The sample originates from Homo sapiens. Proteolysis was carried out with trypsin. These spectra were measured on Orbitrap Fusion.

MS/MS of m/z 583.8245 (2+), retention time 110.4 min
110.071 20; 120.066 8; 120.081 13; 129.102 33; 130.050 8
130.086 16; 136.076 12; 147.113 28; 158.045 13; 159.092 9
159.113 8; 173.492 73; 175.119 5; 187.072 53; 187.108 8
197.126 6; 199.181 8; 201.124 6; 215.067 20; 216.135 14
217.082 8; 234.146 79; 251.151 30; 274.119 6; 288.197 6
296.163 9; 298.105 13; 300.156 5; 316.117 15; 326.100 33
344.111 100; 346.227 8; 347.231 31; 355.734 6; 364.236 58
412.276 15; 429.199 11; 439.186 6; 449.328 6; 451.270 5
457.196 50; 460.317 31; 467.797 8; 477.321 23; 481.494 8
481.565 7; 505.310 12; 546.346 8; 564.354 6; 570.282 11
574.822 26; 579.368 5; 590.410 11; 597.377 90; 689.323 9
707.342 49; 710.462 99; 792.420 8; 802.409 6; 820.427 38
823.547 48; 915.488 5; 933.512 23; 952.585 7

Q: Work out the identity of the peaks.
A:
- y1, 147.11
- y2, 234.15
- y3, 347.23
- y4, 460.32
- y5, 597.38
- y6, 710.46
- y6²⁺, 355.73
- y7, 823.55
- y7²⁺, 412.28
- y8, 952.59
- y9²⁺, 505.31
- b1, 158.05
- b2, 215.07
- b3, 344.11
- b4, 457.20
- b5, 570.28
- b6, 707.34
- b7, 820.43
- b8, 933.51
- y1-H2O, 129.10
- y1-NH3, 130.09
- y2-H2O, 216.14
- y5-H2O, 579.37
- y8-H2O²⁺, 467.80
- b3-H2O, 326.10
- b4-H2O, 439.19
- b7-H2O, 802.41
- a1, 130.05
- a2, 187.07
- a3, 316.12
- a4, 429.20
- parent-H2O²⁺, 574.82
- internal IS, 201.12
- internal IH, 251.15
- internal GEI, 300.16
- internal IIH, 364.24
- internal HLIS, 451.27
- internal IIHL, 477.32
- imm. H, 110.07

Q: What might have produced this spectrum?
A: [+27.9949]-EGEIIHLISK (probable)

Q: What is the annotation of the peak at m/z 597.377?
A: The peak at m/z 597.377 is the ion y5, which here means the last 5 residues (HLISK), charge 1+.

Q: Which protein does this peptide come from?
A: CD2-associated protein (CD2AP, Q9Y5K6), residues 292 to 301.

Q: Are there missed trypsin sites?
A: Zero missed sites.

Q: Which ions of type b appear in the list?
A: b1, b2, b3, b4, b5, b6, b7 and b8.